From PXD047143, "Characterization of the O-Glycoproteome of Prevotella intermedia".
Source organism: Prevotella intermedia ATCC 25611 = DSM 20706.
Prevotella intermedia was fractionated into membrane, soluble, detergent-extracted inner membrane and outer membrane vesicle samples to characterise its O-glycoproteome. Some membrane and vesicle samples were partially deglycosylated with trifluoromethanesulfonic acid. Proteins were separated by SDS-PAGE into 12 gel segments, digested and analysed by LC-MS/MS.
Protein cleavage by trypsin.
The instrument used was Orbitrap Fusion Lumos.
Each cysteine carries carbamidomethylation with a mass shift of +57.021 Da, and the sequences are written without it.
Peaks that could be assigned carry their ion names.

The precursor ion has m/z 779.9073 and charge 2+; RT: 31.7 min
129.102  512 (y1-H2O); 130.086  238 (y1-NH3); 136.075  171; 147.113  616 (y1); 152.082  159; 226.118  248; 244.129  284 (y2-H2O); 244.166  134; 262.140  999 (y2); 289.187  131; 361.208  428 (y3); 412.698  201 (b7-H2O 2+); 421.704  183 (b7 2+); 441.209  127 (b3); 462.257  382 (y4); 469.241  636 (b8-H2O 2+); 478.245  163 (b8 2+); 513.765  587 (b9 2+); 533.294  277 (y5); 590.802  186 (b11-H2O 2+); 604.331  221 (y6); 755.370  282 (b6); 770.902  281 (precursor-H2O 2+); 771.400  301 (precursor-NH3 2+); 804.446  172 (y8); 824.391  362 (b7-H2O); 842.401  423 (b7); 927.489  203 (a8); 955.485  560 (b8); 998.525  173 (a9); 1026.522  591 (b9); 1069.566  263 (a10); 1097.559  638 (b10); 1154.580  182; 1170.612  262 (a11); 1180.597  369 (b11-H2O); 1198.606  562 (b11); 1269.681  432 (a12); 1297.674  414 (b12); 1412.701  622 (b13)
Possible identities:
- (+26.02)-REENSISLAATVDK [55%]